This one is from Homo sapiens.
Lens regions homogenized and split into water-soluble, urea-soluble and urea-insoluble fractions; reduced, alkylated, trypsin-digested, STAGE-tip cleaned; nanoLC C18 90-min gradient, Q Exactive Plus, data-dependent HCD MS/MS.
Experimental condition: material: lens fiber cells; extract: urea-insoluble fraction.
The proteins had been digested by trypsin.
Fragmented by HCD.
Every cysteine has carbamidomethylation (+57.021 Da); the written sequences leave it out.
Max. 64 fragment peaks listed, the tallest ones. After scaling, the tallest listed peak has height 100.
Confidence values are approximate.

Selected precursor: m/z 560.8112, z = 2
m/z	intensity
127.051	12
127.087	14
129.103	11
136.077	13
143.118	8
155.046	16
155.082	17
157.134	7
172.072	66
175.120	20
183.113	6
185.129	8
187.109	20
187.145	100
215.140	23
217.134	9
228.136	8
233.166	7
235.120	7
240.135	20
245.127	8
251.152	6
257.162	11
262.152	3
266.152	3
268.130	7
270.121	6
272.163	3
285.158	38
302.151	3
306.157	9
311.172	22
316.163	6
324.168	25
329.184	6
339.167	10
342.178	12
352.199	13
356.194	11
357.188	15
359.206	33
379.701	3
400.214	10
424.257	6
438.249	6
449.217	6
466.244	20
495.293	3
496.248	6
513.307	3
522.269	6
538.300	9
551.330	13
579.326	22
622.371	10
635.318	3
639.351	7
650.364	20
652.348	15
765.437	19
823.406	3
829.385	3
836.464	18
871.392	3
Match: GNLALNTLHPA
Conf.: 99%
Other possibilities: none close
Modified residues: none
Chemical formula: C49H81N15O15
Monoisotopic mass: 1119.6037 Da
Error: +3.7 ppm
Protein: Lens fiber major intrinsic protein (MIP, P30301)
Location: 114-124
Taxon: Homo sapiens
Measured neutral mass: 1119.608 Da
Peptide ends: one end was not made by the enzyme
Residues the ladder does not order: G1-N2, T7-L8, P10-A11
Explained peaks:
y2 187.109
y3 324.168
y5 538.300
y6 652.348
y7 765.437
y8 836.464
b2 172.072
b3 285.158
b4 356.194
y3-H2O 306.157
y6-NH3 635.318
b2-NH3 155.046
b3-NH3 268.130
b4-NH3 339.167
a3 257.162
int LNT-H2O 311.172
int LNT 329.184
int TLH 352.199
int NTLH 466.244